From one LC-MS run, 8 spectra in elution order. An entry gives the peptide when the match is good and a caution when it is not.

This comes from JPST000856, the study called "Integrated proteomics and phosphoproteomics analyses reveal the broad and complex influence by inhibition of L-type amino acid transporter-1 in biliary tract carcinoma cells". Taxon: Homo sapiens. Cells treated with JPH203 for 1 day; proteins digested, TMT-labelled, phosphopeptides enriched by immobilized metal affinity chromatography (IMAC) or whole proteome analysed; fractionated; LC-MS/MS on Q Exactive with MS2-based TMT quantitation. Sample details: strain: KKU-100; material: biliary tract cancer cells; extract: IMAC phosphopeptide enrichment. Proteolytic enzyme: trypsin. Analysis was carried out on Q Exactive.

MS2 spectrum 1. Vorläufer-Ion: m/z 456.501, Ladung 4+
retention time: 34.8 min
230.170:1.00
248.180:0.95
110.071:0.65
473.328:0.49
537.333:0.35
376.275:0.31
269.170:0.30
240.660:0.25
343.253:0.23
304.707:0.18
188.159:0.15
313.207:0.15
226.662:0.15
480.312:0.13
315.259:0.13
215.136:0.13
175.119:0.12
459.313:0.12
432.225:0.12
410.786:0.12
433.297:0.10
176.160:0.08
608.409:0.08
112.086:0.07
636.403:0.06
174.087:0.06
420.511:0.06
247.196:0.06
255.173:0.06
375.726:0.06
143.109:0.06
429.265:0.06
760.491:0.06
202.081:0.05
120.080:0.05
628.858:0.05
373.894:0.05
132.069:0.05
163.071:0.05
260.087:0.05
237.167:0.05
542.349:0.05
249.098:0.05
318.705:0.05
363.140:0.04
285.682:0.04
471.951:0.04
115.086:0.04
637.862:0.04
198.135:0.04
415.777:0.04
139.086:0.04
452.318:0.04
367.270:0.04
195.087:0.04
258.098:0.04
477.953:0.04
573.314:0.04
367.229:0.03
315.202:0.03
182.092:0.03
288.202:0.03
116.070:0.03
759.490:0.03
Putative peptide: (tmt)-LHVGENQYNYK(tmt) (25%)
Identified fragments:
230.170:1.00 whole tag
248.180:0.95 ?
110.071:0.65 imm H
473.328:0.49 ?
537.333:0.35 ?
376.275:0.31 y1
269.170:0.30 ?
240.660:0.25 b2²⁺
343.253:0.23 b1
304.707:0.18 ?
188.159:0.15 ?
313.207:0.15 ?
226.662:0.15 ?
480.312:0.13 b2
315.259:0.13 a1
215.136:0.13 ?
175.119:0.12 ?
459.313:0.12 ?
432.225:0.12 ?
410.786:0.12 ?
433.297:0.10 ?
176.160:0.08 ?
608.409:0.08 a4
112.086:0.07 ?
636.403:0.06 b4
174.087:0.06 ?
420.511:0.06 ?
247.196:0.06 ?
255.173:0.06 ?
375.726:0.06 ?
143.109:0.06 ?
429.265:0.06 ?
760.491:0.06 ?
202.081:0.05 ?
120.080:0.05 ?
628.858:0.05 ?
373.894:0.05 ?
132.069:0.05 ?
163.071:0.05 ?
260.087:0.05 ?
237.167:0.05 ?
542.349:0.05 ?
249.098:0.05 ?
318.705:0.05 b4²⁺
363.140:0.04 ?
285.682:0.04 ?
471.951:0.04 ?
115.086:0.04 ?
637.862:0.04 ?
198.135:0.04 ?
415.777:0.04 ?
139.086:0.04 ?
452.318:0.04 a2
367.270:0.04 ?
195.087:0.04 ?
258.098:0.04 ?
477.953:0.04 ?
573.314:0.04 ?
367.229:0.03 ?
315.202:0.03 ?
182.092:0.03 ?
288.202:0.03 ?
116.070:0.03 ?
759.490:0.03 ?

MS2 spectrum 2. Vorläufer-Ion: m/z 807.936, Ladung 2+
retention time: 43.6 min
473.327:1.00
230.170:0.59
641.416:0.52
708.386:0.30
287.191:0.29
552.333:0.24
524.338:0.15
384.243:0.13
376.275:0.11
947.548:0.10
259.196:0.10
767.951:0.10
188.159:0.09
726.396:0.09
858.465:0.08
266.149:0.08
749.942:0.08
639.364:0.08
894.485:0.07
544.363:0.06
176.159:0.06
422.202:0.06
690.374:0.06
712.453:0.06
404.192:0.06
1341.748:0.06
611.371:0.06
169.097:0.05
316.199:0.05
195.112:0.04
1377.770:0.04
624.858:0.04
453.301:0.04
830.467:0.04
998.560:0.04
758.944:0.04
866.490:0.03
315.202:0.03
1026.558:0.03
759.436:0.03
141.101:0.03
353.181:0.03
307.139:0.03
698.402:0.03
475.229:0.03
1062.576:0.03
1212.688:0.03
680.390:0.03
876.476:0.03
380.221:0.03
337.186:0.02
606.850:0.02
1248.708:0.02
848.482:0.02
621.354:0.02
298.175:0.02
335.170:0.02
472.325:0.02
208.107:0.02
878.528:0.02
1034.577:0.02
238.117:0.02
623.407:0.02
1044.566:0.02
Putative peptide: (tmt)-GPPASS(ph)PAPAPK(tmt) (98%)
Calculated mass: 1613.8584 Da
Identified fragments:
473.327:1.00 y2
230.170:0.59 whole tag
641.416:0.52 y4
708.386:0.30 b6-H3PO4
287.191:0.29 b1
552.333:0.24 b4
524.338:0.15 a4
384.243:0.13 b2
376.275:0.11 y1
947.548:0.10 ?
259.196:0.10 a1
767.951:0.10 ?
188.159:0.09 ?
726.396:0.09 ?
858.465:0.08 ?
266.149:0.08 internal PPA
749.942:0.08 ?
639.364:0.08 b5
894.485:0.07 ?
544.363:0.06 y3
176.159:0.06 ?
422.202:0.06 ?
690.374:0.06 ?
712.453:0.06 y5
404.192:0.06 ?
1341.748:0.06 ?
611.371:0.06 a5
169.097:0.05 internal PA
316.199:0.05 ?
195.112:0.04 internal PP
1377.770:0.04 ?
624.858:0.04 ?
453.301:0.04 a3
830.467:0.04 ?
998.560:0.04 ?
758.944:0.04 precursor-H3PO4²⁺
866.490:0.03 ?
315.202:0.03 ?
1026.558:0.03 ?
759.436:0.03 ?
141.101:0.03 internal PA-CO
353.181:0.03 internal PPAS
307.139:0.03 ?
698.402:0.03 ?
475.229:0.03 ?
1062.576:0.03 ?
1212.688:0.03 ?
680.390:0.03 ?
876.476:0.03 b8-H3PO4
380.221:0.03 ?
337.186:0.02 internal PAPA
606.850:0.02 ?
1248.708:0.02 ?
848.482:0.02 ?
621.354:0.02 b5-H2O
298.175:0.02 ?
335.170:0.02 ?
472.325:0.02 ?
208.107:0.02 ?
878.528:0.02 y7-H3PO4
1034.577:0.02 ?
238.117:0.02 ?
623.407:0.02 y4-H2O
1044.566:0.02 b10-H3PO4

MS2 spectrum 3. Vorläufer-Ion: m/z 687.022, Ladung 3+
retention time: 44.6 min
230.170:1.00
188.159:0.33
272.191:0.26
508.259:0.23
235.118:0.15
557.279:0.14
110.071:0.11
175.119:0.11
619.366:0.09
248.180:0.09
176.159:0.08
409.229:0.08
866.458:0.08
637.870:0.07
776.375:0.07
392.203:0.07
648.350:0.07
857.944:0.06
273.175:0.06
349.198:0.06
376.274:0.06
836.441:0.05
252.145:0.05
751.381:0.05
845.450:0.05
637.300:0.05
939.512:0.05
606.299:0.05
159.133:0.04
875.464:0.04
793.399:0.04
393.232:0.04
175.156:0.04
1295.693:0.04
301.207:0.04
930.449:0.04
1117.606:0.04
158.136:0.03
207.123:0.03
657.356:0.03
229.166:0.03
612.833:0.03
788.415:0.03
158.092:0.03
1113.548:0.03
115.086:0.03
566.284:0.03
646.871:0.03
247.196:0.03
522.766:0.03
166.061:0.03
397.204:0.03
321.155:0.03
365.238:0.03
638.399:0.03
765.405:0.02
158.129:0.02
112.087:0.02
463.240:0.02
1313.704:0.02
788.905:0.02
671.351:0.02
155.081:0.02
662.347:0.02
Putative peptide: none found

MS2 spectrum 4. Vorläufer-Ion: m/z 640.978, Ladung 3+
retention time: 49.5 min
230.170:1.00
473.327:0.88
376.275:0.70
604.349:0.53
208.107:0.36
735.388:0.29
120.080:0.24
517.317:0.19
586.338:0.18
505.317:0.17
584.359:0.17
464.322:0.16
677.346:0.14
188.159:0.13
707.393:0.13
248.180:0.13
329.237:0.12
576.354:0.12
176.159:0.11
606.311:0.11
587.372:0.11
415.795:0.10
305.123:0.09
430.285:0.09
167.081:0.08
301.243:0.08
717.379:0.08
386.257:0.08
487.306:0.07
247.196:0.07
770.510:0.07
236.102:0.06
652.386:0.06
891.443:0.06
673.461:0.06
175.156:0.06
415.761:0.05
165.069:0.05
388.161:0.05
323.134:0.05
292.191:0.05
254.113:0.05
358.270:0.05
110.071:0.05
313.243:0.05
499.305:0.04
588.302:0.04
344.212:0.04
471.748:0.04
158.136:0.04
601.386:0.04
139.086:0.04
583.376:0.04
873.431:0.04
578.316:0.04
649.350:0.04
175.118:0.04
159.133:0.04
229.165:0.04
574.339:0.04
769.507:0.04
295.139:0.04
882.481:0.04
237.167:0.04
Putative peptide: (tmt)-VTSSMSS(ph)PSM(ox)QPK(tmt) (80%); (tmt)-VTSSMS(ph)SPSM(ox)QPK(tmt) (15%); (tmt)-VTSSMSSPS(ph)M(ox)QPK(tmt) (5%)
Identified fragments for the first candidate:
230.170:1.00 whole tag
473.327:0.88 y2
376.275:0.70 y1
604.349:0.53 b4
208.107:0.36 ?
735.388:0.29 b5
120.080:0.24 ?
517.317:0.19 b3
586.338:0.18 b4-H2O
505.317:0.17 ?
584.359:0.17 y3-NH3
464.322:0.16 ?
677.346:0.14 ?
188.159:0.13 ?
707.393:0.13 a5
248.180:0.13 ?
329.237:0.12 b1
576.354:0.12 a4
176.159:0.11 ?
606.311:0.11 ?
587.372:0.11 ?
415.795:0.10 ?
305.123:0.09 ?
430.285:0.09 b2
167.081:0.08 ?
301.243:0.08 a1
717.379:0.08 b5-H2O
386.257:0.08 ?
487.306:0.07 ?
247.196:0.07 ?
770.510:0.07 ?
236.102:0.06 ?
652.386:0.06 ?
891.443:0.06 b7-H3PO4
673.461:0.06 ?
175.156:0.06 ?
415.761:0.05 ?
165.069:0.05 ?
388.161:0.05 ?
323.134:0.05 ?
292.191:0.05 ?
254.113:0.05 ?
358.270:0.05 ?
110.071:0.05 ?
313.243:0.05 ?
499.305:0.04 b3-H2O
588.302:0.04 ?
344.212:0.04 ?
471.748:0.04 ?
158.136:0.04 ?
601.386:0.04 y3
139.086:0.04 ?
583.376:0.04 y3-H2O
873.431:0.04 ?
578.316:0.04 ?
649.350:0.04 ?
175.118:0.04 ?
159.133:0.04 ?
229.165:0.04 ?
574.339:0.04 ?
769.507:0.04 ?
295.139:0.04 ?
882.481:0.04 ?
237.167:0.04 y2²⁺

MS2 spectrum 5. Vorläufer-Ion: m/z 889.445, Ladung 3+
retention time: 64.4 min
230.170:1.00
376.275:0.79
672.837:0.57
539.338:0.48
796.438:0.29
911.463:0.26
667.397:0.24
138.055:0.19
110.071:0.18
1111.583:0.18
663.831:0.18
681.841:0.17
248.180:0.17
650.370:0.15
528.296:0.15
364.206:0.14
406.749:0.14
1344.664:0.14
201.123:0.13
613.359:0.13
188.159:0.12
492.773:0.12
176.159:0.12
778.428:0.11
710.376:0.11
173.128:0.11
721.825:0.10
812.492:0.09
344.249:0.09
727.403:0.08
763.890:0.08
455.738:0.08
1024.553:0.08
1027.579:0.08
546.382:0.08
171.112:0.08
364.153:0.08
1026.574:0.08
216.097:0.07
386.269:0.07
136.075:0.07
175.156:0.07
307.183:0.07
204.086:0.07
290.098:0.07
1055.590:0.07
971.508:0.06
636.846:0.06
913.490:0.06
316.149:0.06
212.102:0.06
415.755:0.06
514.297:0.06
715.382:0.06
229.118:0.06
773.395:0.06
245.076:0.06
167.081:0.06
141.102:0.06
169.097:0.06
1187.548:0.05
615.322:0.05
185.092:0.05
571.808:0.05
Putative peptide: (tmt)-RTGS(ph)NISGASSDISLDEQYK(tmt) (75%); (tmt)-RT(ph)GSNISGASSDISLDEQYK(tmt) (25%)
Identified fragments for the first candidate:
230.170:1.00 whole tag
376.275:0.79 y1
672.837:0.57 b12-H3PO4²⁺
539.338:0.48 y2
796.438:0.29 y4
911.463:0.26 y5
667.397:0.24 y3
138.055:0.19 ?
110.071:0.18 ?
1111.583:0.18 y7
663.831:0.18 ?
681.841:0.17 ?
248.180:0.17 ?
650.370:0.15 y3-NH3
528.296:0.15 b9-H3PO4²⁺
364.206:0.14 b5-H3PO4²⁺
406.749:0.14 ?
1344.664:0.14 b12-H3PO4
201.123:0.13 internal IS
613.359:0.13 b4-H3PO4
188.159:0.12 ?
492.773:0.12 b8-H3PO4²⁺
176.159:0.12 ?
778.428:0.11 y4-H2O
710.376:0.11 ?
173.128:0.11 internal IS-CO
721.825:0.10 b12²⁺
812.492:0.09 ?
344.249:0.09 ?
727.403:0.08 b5-H3PO4
763.890:0.08 ?
455.738:0.08 ?
1024.553:0.08 y6
1027.579:0.08 ?
546.382:0.08 ?
171.112:0.08 ?
364.153:0.08 ?
1026.574:0.08 ?
216.097:0.07 internal SGA
386.269:0.07 b1
136.075:0.07 imm Y
175.156:0.07 ?
307.183:0.07 b4-H3PO4²⁺
204.086:0.07 ?
290.098:0.07 internal SSD
1055.590:0.07 ?
971.508:0.06 ?
636.846:0.06 ?
913.490:0.06 ?
316.149:0.06 internal SDI
212.102:0.06 ?
415.755:0.06 ?
514.297:0.06 ?
715.382:0.06 ?
229.118:0.06 internal DI
773.395:0.06 ?
245.076:0.06 internal DE
167.081:0.06 ?
141.102:0.06 ?
169.097:0.06 ?
1187.548:0.05 ?
615.322:0.05 b11-H3PO4²⁺
185.092:0.05 ?
571.808:0.05 b10-H3PO4²⁺

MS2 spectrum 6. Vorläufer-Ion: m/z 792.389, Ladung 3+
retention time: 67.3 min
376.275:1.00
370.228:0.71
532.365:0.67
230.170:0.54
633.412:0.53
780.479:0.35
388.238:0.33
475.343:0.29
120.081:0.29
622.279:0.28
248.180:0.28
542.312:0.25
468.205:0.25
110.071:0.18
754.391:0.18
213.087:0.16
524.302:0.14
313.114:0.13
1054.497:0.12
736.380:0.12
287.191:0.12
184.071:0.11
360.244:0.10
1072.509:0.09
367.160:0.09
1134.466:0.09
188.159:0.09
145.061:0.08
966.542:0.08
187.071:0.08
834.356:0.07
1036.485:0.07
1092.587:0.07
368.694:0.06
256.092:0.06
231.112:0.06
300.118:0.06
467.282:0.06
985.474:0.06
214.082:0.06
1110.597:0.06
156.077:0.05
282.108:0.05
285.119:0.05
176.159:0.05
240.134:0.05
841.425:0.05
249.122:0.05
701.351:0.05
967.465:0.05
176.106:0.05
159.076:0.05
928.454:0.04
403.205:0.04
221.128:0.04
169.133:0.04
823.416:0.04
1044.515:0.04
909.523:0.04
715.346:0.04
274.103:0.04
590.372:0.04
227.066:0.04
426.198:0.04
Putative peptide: (tmt)-GTPGPDSSGSLGS(ph)GEFTGVK(tmt) (35%); (tmt)-GTPGPDSSGS(ph)LGSGEFTGVK(tmt) (30%); (tmt)-GT(ph)PGPDSSGSLGSGEFTGVK(tmt) (25%)
Identified fragments for the first candidate:
376.275:1.00 y1
370.228:0.71 b2-H2O
532.365:0.67 y3
230.170:0.54 whole tag
633.412:0.53 y4
780.479:0.35 y5
388.238:0.33 b2
475.343:0.29 y2
120.081:0.29 imm F
622.279:0.28 ?
248.180:0.28 ?
542.312:0.25 b4
468.205:0.25 ?
110.071:0.18 ?
754.391:0.18 b6
213.087:0.16 internal PD
524.302:0.14 b4-H2O
313.114:0.13 ?
1054.497:0.12 b10-H2O
736.380:0.12 b6-H2O
287.191:0.12 b1
184.071:0.11 ?
360.244:0.10 a2
1072.509:0.09 b10
367.160:0.09 internal PGPD
1134.466:0.09 ?
188.159:0.09 ?
145.061:0.08 internal SG
966.542:0.08 y7
187.071:0.08 internal GE
834.356:0.07 ?
1036.485:0.07 ?
1092.587:0.07 y9-H3PO4
368.694:0.06 ?
256.092:0.06 ?
231.112:0.06 internal FT-H2O
300.118:0.06 internal PDS
467.282:0.06 b3-H2O
985.474:0.06 b9
214.082:0.06 ?
1110.597:0.06 ?
156.077:0.05 ?
282.108:0.05 internal PDS-H2O
285.119:0.05 ?
176.159:0.05 ?
240.134:0.05 ?
841.425:0.05 b7
249.122:0.05 internal FT
701.351:0.05 ?
967.465:0.05 b9-H2O
176.106:0.05 ?
159.076:0.05 internal TG
928.454:0.04 b8
403.205:0.04 ?
221.128:0.04 internal FT-CO
169.133:0.04 ?
823.416:0.04 b7-H2O
1044.515:0.04 a10
909.523:0.04 y6
715.346:0.04 y12-H2O²⁺
274.103:0.04 ?
590.372:0.04 ?
227.066:0.04 ?
426.198:0.04 ?

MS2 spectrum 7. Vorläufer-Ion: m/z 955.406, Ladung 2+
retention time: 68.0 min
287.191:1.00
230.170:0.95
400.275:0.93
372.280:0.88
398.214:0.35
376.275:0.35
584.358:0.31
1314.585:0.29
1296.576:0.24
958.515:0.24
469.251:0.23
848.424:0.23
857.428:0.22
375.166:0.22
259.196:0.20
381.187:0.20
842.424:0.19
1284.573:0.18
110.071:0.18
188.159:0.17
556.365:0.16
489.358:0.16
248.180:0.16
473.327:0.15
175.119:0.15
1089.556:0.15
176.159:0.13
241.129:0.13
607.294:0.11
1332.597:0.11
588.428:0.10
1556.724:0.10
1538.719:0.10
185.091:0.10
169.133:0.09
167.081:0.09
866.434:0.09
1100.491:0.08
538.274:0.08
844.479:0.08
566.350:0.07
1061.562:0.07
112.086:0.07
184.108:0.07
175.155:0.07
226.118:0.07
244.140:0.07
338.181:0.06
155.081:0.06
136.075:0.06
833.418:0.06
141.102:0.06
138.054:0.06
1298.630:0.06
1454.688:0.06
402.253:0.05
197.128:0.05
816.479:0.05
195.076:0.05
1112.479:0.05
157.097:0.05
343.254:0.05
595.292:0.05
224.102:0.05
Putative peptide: (tmt)-GLPSPYNMSS(ph)APGS(ph)R (75%); (tmt)-GLPSPYNMS(ph)SAPGS(ph)R (20%)
Identified fragments for the first candidate:
287.191:1.00 b1
230.170:0.95 whole tag
400.275:0.93 b2
372.280:0.88 a2
398.214:0.35 y4-H3PO4
376.275:0.35 ?
584.358:0.31 b4
1314.585:0.29 ?
1296.576:0.24 ?
958.515:0.24 b7
469.251:0.23 y5-H3PO4
848.424:0.23 ?
857.428:0.22 ?
375.166:0.22 internal PYN
259.196:0.20 a1
381.187:0.20 ?
842.424:0.19 ?
1284.573:0.18 ?
110.071:0.18 ?
188.159:0.17 ?
556.365:0.16 a4
489.358:0.16 ?
248.180:0.16 ?
473.327:0.15 ?
175.119:0.15 y1
1089.556:0.15 b8
176.159:0.13 ?
241.129:0.13 ?
607.294:0.11 ?
1332.597:0.11 ?
588.428:0.10 ?
1556.724:0.10 ?
1538.719:0.10 ?
185.091:0.10 internal PS
169.133:0.09 ?
167.081:0.09 internal PS-H2O
866.434:0.09 ?
1100.491:0.08 ?
538.274:0.08 ?
844.479:0.08 b6
566.350:0.07 b4-H2O
1061.562:0.07 a8
112.086:0.07 imm R-NH3
184.108:0.07 ?
175.155:0.07 ?
226.118:0.07 internal APG
244.140:0.07 y2-H3PO4
338.181:0.06 ?
155.081:0.06 internal PG
136.075:0.06 imm Y
833.418:0.06 ?
141.102:0.06 ?
138.054:0.06 ?
1298.630:0.06 ?
1454.688:0.06 ?
402.253:0.05 ?
197.128:0.05 ?
816.479:0.05 a6
195.076:0.05 ?
1112.479:0.05 ?
157.097:0.05 internal PS-CO
343.254:0.05 ?
595.292:0.05 ?
224.102:0.05 ?

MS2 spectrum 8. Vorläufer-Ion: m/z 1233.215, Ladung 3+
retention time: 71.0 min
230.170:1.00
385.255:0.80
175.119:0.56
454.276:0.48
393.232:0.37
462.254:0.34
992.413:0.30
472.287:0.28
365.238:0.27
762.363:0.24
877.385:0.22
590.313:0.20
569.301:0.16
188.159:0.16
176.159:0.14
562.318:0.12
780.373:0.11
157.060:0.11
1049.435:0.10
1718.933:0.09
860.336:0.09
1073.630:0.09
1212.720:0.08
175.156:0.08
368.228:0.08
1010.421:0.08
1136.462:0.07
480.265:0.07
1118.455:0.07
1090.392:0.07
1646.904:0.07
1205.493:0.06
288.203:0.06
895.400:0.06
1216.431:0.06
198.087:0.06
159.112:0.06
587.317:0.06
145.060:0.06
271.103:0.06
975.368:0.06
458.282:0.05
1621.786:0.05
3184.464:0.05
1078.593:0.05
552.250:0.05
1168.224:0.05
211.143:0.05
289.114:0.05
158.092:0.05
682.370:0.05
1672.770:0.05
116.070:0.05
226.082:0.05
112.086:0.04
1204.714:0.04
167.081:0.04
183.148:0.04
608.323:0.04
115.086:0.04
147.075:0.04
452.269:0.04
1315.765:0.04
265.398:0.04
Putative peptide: (tmt)-YS(ph)QGDDDGSSSSGGSSVAGSQSTLFK(tmt)DS(ph)PLR (45%); (tmt)-YS(ph)QGDDDGSSSSGGSSVAGSQST(ph)LFK(tmt)DSPLR (10%); (tmt)-YS(ph)QGDDDGSSSSGGSSVAGSQS(ph)TLFK(tmt)DSPLR (10%); (tmt)-YS(ph)QGDDDGSSSSGGSSVAGS(ph)QSTLFK(tmt)DSPLR (5%)
Identified fragments for the first candidate:
230.170:1.00 whole tag
385.255:0.80 y3
175.119:0.56 y1
454.276:0.48 y4-H3PO4
393.232:0.37 b1
462.254:0.34 b2-H3PO4
992.413:0.30 b7-H3PO4
472.287:0.28 ?
365.238:0.27 a1
762.363:0.24 b5-H3PO4
877.385:0.22 b6-H3PO4
590.313:0.20 b3-H3PO4
569.301:0.16 y5-H3PO4
188.159:0.16 ?
176.159:0.14 ?
562.318:0.12 ?
780.373:0.11 ?
157.060:0.11 ?
1049.435:0.10 b8-H3PO4
1718.933:0.09 ?
860.336:0.09 b5
1073.630:0.09 y7-H3PO4
1212.720:0.08 ?
175.156:0.08 ?
368.228:0.08 y3-NH3
1010.421:0.08 ?
1136.462:0.07 b9-H3PO4
480.265:0.07 ?
1118.455:0.07 ?
1090.392:0.07 b7
1646.904:0.07 y13-H3PO4
1205.493:0.06 ?
288.203:0.06 y2
895.400:0.06 ?
1216.431:0.06 b9-H2O
198.087:0.06 ?
159.112:0.06 ?
587.317:0.06 ?
145.060:0.06 internal GS
271.103:0.06 ?
975.368:0.06 b6
458.282:0.05 ?
1621.786:0.05 ?
3184.464:0.05 ?
1078.593:0.05 ?
552.250:0.05 y4
1168.224:0.05 ?
211.143:0.05 internal PL
289.114:0.05 internal SSGG
158.092:0.05 y1-NH3
682.370:0.05 ?
1672.770:0.05 ?
116.070:0.05 ?
226.082:0.05 ?
112.086:0.04 imm R-NH3
1204.714:0.04 ?
167.081:0.04 ?
183.148:0.04 internal PL-CO
608.323:0.04 ?
115.086:0.04 ?
147.075:0.04 ?
452.269:0.04 ?
1315.765:0.04 ?
265.398:0.04 ?